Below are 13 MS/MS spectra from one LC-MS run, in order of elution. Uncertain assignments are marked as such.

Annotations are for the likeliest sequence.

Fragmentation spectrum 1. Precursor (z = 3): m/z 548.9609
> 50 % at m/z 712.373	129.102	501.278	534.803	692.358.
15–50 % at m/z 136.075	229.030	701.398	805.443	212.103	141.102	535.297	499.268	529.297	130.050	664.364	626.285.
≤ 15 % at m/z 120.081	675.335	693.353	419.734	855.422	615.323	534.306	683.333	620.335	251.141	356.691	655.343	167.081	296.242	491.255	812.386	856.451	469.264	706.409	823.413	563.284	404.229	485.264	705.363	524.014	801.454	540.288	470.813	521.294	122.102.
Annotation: 404.23 y4, 501.28 y5 +P, 251.14 y5^2+, 615.32 y6 +N, 712.37 y7 +P, 356.69 y7^2+, 529.30 b4, 692.36 b5 +Y, 805.44 b6 +L, 823.41 y8-17, 675.34 b5-17, 664.36 a5, 136.08 immonium Y
Peptide: KTIE(+57.02)YLQPNPASRA
ID confidence: 0.55
Other candidates: (+57.02)-KTIEYLQPNPASRA (confidence 0.10)

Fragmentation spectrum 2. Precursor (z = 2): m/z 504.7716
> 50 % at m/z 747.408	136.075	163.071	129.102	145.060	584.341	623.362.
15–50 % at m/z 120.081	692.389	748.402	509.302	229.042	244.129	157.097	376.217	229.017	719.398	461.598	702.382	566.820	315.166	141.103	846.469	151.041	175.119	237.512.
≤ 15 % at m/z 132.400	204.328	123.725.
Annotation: 163.07 y2 +GS, 315.17 b2 +KE(+57.02), 584.34 b5 +GVL, 747.41 b6 +Y, 846.47 b7 +V, 145.06 y2-18, 244.13 y3-18, 129.10 internal GV-28, 157.10 internal GV, 136.08 immonium Y
Peptide: KE(+57.02)GVLYVGS
ID confidence: 0.65
Other candidates: (+57.02)-KEGVLYVGS (confidence 0.05)

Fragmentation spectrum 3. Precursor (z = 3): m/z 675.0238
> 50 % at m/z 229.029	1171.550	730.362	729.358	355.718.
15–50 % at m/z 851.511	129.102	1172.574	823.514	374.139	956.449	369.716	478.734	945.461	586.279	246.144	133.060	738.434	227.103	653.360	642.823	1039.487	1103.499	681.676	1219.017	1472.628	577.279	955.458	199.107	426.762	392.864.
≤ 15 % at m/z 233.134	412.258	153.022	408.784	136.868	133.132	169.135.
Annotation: 945.46 y8, 1171.55 y10 +PE, 586.28 y10^2+, 642.82 y11^2+ +L, 738.43 b6, 369.72 b6^2+, 851.51 b7 +L, 577.28 y10-18^2+, 823.51 a7
Peptide: KRENPLLPEEEEQRAIA isolated at M+1
ID confidence: 0.60

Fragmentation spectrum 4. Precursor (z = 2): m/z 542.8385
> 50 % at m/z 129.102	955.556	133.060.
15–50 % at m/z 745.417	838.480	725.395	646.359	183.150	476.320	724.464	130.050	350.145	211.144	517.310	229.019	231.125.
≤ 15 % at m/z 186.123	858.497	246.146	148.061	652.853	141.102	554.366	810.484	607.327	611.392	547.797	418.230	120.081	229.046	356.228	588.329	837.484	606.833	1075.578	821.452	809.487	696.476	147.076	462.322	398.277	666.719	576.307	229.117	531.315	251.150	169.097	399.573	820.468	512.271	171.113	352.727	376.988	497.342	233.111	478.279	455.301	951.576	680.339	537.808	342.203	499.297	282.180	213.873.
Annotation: 233.11 y2 +VD, 418.23 y3 +K(+57.02), 531.32 y4 +I, 588.33 y5 +G, 186.12 b2 +KG, 398.28 b4 +IV, 497.34 b5 +V, 554.37 b6 +G, 476.32 b9^2+ +IK(+57.02)V, 169.10 b2-17, 282.18 b3-17
Peptide: KGIVVGIK(+57.02)VD
ID confidence: 0.35

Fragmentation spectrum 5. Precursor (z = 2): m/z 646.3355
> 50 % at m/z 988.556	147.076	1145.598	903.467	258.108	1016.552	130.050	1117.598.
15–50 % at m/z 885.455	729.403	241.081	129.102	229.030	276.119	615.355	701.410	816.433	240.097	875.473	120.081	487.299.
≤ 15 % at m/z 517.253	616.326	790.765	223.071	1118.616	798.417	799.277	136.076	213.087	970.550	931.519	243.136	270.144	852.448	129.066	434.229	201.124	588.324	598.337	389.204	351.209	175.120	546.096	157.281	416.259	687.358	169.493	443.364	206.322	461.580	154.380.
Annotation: 147.08 y1 +Q, 276.12 y2 +E, 389.20 y3 +I, 931.52 y8, 1117.60 y9 +W, 517.25 b4, 616.33 b5 +V, 729.40 b6 +I, 816.43 b7 +S, 903.47 b8 +S, 1016.55 b9 +I, 1145.60 b10 +E, 129.07 y1-18, 130.05 y1-17, 258.11 y2-18, 885.46 b8-18, 588.32 a5, 701.41 a6, 875.47 a8, 988.56 a9, 201.12 internal IS
Peptide: SSWRVISSIEQ
ID confidence: 0.99
Mods: none
Chemical formula: C56H90N16O19
Mass error: -0.3 ppm
Matched intensity: 72%
Bonds covered: 9 of 10
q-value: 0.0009
Termini: one end was not made by the enzyme

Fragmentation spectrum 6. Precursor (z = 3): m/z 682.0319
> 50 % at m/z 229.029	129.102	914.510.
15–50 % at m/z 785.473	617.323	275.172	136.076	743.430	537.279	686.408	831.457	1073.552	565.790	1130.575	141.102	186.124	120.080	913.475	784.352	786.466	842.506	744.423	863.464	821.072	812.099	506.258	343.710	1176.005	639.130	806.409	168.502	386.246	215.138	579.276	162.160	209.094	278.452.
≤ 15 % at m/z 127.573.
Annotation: 275.17 y2 +K(+57.02)A, 617.32 y5 +ENV, 831.46 y7 +TI, 1130.58 y10 +PSD, 565.79 y10^2+, 686.41 b6, 343.71 b6^2+, 785.47 b7 +V, 914.51 b8 +E
Peptide: KTITLEVEPSDTIENVK(+57.02)A
ID confidence: 0.35

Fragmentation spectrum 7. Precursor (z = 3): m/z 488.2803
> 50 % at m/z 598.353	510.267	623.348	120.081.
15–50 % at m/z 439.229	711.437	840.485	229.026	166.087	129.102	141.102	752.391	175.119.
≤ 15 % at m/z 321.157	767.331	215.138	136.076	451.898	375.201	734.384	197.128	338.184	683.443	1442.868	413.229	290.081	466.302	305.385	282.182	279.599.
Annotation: 175.12 y1 +R, 338.18 y2 +Y, 439.23 y3 +T, 510.27 y4 +A, 623.35 y5 +I, 752.39 y6 +E, 598.35 b5, 711.44 b6 +I, 840.49 b7 +E, 321.16 y2-17, 734.38 y6-18, 282.18 b2-17, 141.10 b2-18^2+, 466.30 b4-17, 683.44 a6, 136.08 immonium Y
Peptide: (+57.02)-KLALDIEIATYR
ID confidence: 0.35
Other candidates: KLALD(+57.02)IEIATYR (confidence 0.20); KLALD(+57.02)LEIATYR (confidence 0.10); K(+57.02)LALDIEIATYR (confidence 0.05)

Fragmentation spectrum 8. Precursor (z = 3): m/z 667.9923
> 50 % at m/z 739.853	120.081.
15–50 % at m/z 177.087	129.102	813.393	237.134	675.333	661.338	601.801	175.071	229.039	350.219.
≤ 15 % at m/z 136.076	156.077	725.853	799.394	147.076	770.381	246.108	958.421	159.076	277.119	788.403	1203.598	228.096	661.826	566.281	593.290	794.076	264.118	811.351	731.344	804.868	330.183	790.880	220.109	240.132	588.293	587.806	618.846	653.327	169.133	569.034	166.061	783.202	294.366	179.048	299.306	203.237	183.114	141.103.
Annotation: 177.09 y2 +SA, 264.12 y3 +S, 653.33 y6 +EFL, 566.28 b9^2+, 601.80 b10^2+ +A, 675.33 b11^2+ +F, 739.85 b12^2+ +E, 813.39 b13^2+ +F, 159.08 y2-18, 246.11 y3-18, 240.13 b2-18, 593.29 b10-17^2+, 731.34 b12-17^2+, 804.87 b13-17^2+, 147.08 internal SS-28, 175.07 internal SS, 277.12 internal FE, 120.08 immonium F
Peptide: KELTEEK(+57.02)ESAFEFLSSA
ID confidence: 0.10
Other candidates: KELTEEKE(+57.02)SAFEFLSSA (confidence 0.10); KELTEE(+57.02)KESAFEFLSSA (confidence 0.05); KELTE(+57.02)EKESAFEFLSSA (confidence 0.05)

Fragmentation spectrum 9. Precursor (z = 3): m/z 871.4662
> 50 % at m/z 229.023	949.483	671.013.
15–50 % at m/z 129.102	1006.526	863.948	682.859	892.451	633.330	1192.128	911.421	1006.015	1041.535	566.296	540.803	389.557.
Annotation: 1192.13 y25^2+, 540.80 b9^2+, 633.33 b12^2+ +GGA, 682.86 b13^2+ +V, 863.95 b17^2+, 892.45 b18^2+ +G, 949.48 b19^2+ +N, 1006.02 b20^2+ +I, 1041.54 b21^2+ +A
Peptide: KTKEQASH(+57.02)LGGAVFSGAGNIAAATGLV
ID confidence: 0.20
Other candidates: KTK(+57.02)EQASHLGGAVFSGAGNIAAATGLV (confidence 0.10); KTKE(+57.02)QASHLGGAVFSGAGNIAAATGLV (confidence 0.10)

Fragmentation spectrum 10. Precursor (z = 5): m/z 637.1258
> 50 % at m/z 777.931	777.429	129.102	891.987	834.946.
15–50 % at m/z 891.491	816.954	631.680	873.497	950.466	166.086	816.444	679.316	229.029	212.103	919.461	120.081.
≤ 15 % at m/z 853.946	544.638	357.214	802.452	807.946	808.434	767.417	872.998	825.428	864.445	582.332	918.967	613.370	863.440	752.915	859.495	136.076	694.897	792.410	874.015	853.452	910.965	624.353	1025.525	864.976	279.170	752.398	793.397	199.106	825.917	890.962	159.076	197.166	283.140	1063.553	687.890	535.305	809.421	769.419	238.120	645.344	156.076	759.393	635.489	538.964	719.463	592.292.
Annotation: 156.08 y1 +H, 592.29 y5, 679.32 y6 +S, 792.41 y7 +L, 863.44 y8 +A, 950.47 y9 +S, 1063.55 y10 +L, 129.10 b2^2+ +KK, 613.37 b6, 767.42 b15^2+, 853.45 b16^2+ +D(+57.02), 918.97 b17^2+ +M, 645.34 b18^3+ +P, 853.95 b16^2+ 13C, 919.46 b17^2+ 13C
Peptide: KKVADALTNAVAHVDD(+57.02)MPNALSALSDLHAH
ID confidence: 0.15
Other candidates: KK(+57.02)VADALTNAVAHVDDMPNALSALSDLHAH (confidence 0.05); KKVAD(+57.02)ALTNAVAHVDDMPNALSALSDLHAH (confidence 0.05); KKVADALTNAVAH(+57.02)VDDMPNALSALSDLHAH (confidence 0.05)

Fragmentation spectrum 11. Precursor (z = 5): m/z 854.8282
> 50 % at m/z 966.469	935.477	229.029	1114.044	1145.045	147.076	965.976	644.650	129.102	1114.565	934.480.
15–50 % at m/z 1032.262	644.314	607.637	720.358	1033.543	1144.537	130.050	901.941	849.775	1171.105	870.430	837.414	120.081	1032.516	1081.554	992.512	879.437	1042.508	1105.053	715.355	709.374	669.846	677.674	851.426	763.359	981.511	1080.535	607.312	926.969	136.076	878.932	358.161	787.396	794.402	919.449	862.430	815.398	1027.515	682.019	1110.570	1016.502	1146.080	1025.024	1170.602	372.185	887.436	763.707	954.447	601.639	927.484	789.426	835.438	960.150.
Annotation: 147.08 y1 +Q, 372.19 y3 +PQ, 787.40 y7, 934.48 y8 +F, 1033.54 y9 +V, 878.93 y15^2+, 935.48 y16^2+ +L, 1114.04 y19^2+ +DEI, 1170.60 y20^2+ +I, 1016.50 y26^3+, 709.37 b6, 669.85 b12^2+, 837.41 b15^2+ +FTS, 901.94 b16^2+ +E, 601.64 b16^3+, 965.98 b17^2+ +Q, 644.31 b17^3+, 682.02 b18^3+ +I, 720.36 b19^3+ +D, 1144.54 b20^2+ +E, 763.36 b20^3+, 130.05 y1-17, 870.43 y15-17^2+, 926.97 y16-17^2+, 1105.05 y19-18^2+, 851.43 p-17^5+, 358.16 internal IDE, 120.08 immonium F, 644.65 b17^3+ 13C, 879.44 y15^2+ 13C, 966.47 b17^2+ 13C, 1145.05 b20^2+ 13C, 1171.11 y20^2+ 13C
Peptide: KAC(+57.02)VIHGTDLKDFTSEQIDEILQN(+0.98)HTEIVFARTSPQQ
ID confidence: 0.70
Other candidates: KAC(+57.02)VIHGTDLKDFTSEQIDEILQ(+0.98)NHTEIVFARTSPQQ (confidence 0.15)

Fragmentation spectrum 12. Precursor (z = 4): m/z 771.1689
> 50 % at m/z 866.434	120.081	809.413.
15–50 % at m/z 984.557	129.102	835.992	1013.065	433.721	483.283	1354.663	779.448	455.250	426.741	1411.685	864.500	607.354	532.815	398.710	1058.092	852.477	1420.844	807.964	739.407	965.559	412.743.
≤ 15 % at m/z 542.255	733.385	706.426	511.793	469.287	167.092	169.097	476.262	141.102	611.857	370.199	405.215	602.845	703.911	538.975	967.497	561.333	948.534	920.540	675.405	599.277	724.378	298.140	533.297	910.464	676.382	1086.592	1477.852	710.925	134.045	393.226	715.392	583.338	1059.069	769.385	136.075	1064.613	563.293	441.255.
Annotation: no assignments
Peptide: unknown

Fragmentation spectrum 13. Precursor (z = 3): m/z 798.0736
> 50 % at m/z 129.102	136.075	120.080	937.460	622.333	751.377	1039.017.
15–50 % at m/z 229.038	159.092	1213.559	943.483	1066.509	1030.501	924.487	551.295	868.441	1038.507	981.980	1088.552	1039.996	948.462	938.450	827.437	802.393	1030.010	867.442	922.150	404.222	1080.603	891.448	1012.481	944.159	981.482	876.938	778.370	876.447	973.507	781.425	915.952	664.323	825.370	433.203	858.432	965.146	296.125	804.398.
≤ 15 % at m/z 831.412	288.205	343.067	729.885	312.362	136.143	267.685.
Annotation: 404.22 y4, 551.30 y5 +F, 622.33 y6 +A, 751.38 y7 +E, 937.46 y8 +W, 1066.51 y9 +E, 1213.56 y10 +F, 827.44 b7, 924.49 b8 +P, 1080.60 b10 +VG, 1030.50 b18^2+, 120.08 b2-18^2+, 876.94 b15-18^2+, 159.09 immonium W
Peptide: KQIVWN(+0.98)GPVGVFEWEAFARGT
ID confidence: 0.90
Other candidates: KQ(+0.98)IVWNGPVGVFEWEAFARGT (confidence 0.10)
Mods: deamidation on N6
Chemical formula: C113H162N28O30
Mass error: -0.9 ppm
Matched intensity: 38%
Bonds covered: 11 of 20

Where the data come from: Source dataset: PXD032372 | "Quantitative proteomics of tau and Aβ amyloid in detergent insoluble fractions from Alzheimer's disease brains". Source organism: Homo sapiens. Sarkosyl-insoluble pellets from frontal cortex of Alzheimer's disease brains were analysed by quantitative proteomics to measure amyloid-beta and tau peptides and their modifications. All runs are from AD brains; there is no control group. Sample details: material: frontal cortex; clinical group: Alzheimer's disease. Enzyme used for proteolysis: Lys-N. Instrument and fragmentation method: Orbitrap Eclipse, HCD.